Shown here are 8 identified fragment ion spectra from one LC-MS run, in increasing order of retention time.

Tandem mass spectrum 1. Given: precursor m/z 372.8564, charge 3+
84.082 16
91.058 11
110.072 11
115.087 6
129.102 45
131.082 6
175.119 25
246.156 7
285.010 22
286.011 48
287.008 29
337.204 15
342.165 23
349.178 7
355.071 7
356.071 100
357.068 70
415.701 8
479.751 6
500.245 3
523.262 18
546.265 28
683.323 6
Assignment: ASKFHGQADR (0.99)
Labelled peaks:
* 84.082 = immonium K-NH3
* 110.072 = immonium H
* 131.082 = a2
* 175.119 = y1
* 342.165 = y6^2+
* 349.178 = y9^3+
* 415.701 = y7^2+
* 479.751 = y8^2+
* 523.262 = y9^2+
* 546.265 = y5
* 683.323 = y6

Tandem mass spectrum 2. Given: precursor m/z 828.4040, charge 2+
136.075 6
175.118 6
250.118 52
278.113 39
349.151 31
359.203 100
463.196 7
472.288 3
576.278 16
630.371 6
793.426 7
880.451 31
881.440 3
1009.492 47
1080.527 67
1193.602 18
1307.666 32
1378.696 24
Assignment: NYANLAESYSAIPSR (0.99)
Labelled peaks:
* 136.075 = immonium Y
* 175.118 = y1
* 250.118 = a2
* 278.113 = b2
* 349.151 = b3
* 359.203 = y3
* 463.196 = b4
* 472.288 = y4
* 576.278 = b5
* 793.426 = y7
* 880.451 = y8
* 1009.492 = y9
* 1080.527 = y10
* 1193.602 = y11
* 1307.666 = y12
* 1378.696 = y13

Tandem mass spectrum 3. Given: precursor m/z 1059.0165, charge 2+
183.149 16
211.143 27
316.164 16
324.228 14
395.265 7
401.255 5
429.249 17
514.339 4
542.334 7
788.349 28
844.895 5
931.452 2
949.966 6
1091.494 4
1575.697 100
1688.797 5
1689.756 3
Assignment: AFPIIPC[+57.0215]NLC[+57.0215]GSQENLQR (0.90)
Labelled peaks:
* 183.149 = PI-CO internal
* 211.143 = PI internal
* 316.164 = b3
* 324.228 = PII internal
* 401.255 = a4
* 429.249 = b4
* 514.339 = a5
* 542.334 = b5
* 788.349 = y13^2+
* 844.895 = y14^2+
* 931.452 = y8
* 949.966 = y16^2+
* 1091.494 = y9
* 1575.697 = y13
* 1688.797 = y14

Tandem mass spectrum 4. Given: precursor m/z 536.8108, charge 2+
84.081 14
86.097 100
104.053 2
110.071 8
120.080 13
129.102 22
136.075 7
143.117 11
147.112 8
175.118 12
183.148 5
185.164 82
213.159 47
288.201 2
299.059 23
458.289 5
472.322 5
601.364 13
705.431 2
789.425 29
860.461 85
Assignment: VLAGMEALLR (0.99)
Labelled peaks:
* 86.097 = immonium L/I
* 104.053 = immonium M
* 175.118 = y1
* 185.164 = a2
* 213.159 = b2
* 288.201 = y2
* 472.322 = y4
* 601.364 = y5
* 789.425 = y7
* 860.461 = y8

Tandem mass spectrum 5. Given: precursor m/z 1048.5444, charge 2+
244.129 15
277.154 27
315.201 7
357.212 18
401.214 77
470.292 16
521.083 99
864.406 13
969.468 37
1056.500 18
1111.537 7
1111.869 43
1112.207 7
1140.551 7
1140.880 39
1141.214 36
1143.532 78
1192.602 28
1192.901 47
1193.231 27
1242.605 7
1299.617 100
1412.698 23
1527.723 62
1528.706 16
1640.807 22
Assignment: VSGVLLDLGVSSPQLDDPER (0.98)
Labelled peaks:
* 244.129 = b3
* 357.212 = SGVL internal
* 401.214 = y3
* 969.468 = y8
* 1056.500 = y9
* 1143.532 = y10
* 1242.605 = y11
* 1299.617 = y12
* 1412.698 = y13
* 1527.723 = y14
* 1640.807 = y15

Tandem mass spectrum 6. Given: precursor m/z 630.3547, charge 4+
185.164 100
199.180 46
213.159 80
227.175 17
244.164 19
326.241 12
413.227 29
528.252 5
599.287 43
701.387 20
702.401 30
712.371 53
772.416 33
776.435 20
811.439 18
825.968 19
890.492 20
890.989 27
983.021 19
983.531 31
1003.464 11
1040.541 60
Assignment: LVLLDGQEVALRADTLVIADHTR (0.99)
Labelled peaks:
* 185.164 = a2
* 199.180 = LL-CO internal
* 213.159 = b2
* 227.175 = LL internal
* 326.241 = b3
* 413.227 = y3
* 528.252 = y4
* 599.287 = y5
* 712.371 = y6
* 776.435 = y14^2+
* 811.439 = y7
* 825.968 = y15^2+
* 890.492 = y16^2+
* 890.989 = y16^2+ 13C
* 983.021 = y18^2+
* 983.531 = y18^2+ 13C
* 1040.541 = y19^2+

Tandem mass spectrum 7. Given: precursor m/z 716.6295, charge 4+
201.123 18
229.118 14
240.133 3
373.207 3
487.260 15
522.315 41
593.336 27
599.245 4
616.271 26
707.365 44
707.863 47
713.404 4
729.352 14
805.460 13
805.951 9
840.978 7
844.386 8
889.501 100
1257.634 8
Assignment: VEPFEGANIEPAALEFTGIKLDHPLR (0.90)
Labelled peaks:
* 201.123 = a2
* 229.118 = b2
* 240.133 = PAA internal
* 522.315 = y4
* 593.336 = y16^3+
* 616.271 = PFEGAN internal
* 713.404 = y12^2+
* 805.460 = y14^2+
* 840.978 = y15^2+
* 844.386 = b8
* 889.501 = y16^2+

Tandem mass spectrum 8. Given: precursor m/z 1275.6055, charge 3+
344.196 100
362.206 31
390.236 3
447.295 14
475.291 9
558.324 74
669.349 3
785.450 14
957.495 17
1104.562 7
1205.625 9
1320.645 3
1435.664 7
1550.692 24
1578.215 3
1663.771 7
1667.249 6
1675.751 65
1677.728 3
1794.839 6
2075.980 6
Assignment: FTLLPVC[+57.0215]C[+57.0215]LGNC[+57.0215]DKAPALMIDDDTFGDVQPAGVSK (0.90)
Labelled peaks:
* 344.196 = b3-H2O
* 362.206 = b3
* 390.236 = y4
* 447.295 = a4
* 475.291 = b4
* 558.324 = y6
* 669.349 = y7-NH3
* 785.450 = y8
* 957.495 = y10
* 1104.562 = b9
* 1205.625 = y12
* 1320.645 = y13
* 1435.664 = b12
* 1550.692 = b13
* 1663.771 = y16
* 1667.249 = y31-NH3^2+
* 1675.751 = y31^2+
* 1794.839 = y17
* 2075.980 = y20

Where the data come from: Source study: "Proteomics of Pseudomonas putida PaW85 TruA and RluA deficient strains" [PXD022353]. Sample source (organism): Pseudomonas putida KT2440. Conditions of this sample: strain: PaW85 (KT2440 isogenic); material: whole cells; genotype: truA deletion; medium: M9 glucose + casamino acids; time: mid-log phase. For digestion, trypsin was used. Spectra from LTQ Orbitrap XL.